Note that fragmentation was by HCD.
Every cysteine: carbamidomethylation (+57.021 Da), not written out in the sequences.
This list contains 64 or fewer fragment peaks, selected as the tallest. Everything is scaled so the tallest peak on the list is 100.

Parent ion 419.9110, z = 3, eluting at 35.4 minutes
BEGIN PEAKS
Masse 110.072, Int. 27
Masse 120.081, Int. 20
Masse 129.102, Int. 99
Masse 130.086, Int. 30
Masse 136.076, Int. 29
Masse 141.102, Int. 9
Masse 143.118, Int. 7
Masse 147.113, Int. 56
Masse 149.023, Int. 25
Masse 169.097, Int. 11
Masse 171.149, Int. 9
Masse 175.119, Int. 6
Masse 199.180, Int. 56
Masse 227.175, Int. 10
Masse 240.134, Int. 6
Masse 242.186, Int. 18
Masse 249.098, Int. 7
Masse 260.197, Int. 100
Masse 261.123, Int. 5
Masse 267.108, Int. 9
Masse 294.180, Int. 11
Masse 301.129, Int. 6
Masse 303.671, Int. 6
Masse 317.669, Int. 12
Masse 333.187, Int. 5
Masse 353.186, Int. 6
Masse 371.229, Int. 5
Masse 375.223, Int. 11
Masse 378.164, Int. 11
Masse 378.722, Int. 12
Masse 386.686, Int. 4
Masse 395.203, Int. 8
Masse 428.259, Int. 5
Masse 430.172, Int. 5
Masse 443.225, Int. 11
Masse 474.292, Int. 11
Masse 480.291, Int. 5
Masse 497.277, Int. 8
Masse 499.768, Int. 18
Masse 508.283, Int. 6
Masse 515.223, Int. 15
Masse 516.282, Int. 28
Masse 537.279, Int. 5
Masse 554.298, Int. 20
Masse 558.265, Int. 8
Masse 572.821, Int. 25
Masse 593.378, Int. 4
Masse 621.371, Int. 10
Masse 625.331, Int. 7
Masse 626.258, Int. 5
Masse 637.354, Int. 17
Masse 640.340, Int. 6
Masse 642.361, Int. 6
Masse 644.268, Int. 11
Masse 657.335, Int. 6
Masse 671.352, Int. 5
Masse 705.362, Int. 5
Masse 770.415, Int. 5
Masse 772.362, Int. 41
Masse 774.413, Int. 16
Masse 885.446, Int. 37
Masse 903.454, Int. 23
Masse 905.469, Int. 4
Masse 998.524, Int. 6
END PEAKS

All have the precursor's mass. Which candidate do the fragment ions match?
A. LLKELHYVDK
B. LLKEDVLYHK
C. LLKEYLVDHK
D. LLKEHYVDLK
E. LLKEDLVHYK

Answer: D

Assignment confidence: almost certain, 99%
Assignments: 110.07 immonium H, 129.10 y(1)-H2O+, 130.09 y(1)-NH3+, 136.08 immonium Y, 147.11 y(1)+, 199.18 a(2)+, 227.18 b(2)+, 242.19 y(2)-H2O+, 249.10 internal EH-H2O, 260.20 y(2)+, 267.11 internal EH, 301.13 internal HY, 371.23 internal LKE, 375.22 y(3)+, 378.16 internal YVD, 395.20 internal KEH, 430.17 internal EHY, 443.23 y(7)-H2O++, 474.29 y(4)+, 499.77 b(8)++, 508.28 internal LKEH, 515.22 internal HYVD, 516.28 y(8)++, 558.27 internal KEHY, 572.82 y(9)++, 593.38 a(5)+, 621.37 b(5)+, 637.35 y(5)+, 774.41 y(6)+, 885.45 y(7)-H2O+, 903.45 y(7)+, 998.52 b(8)+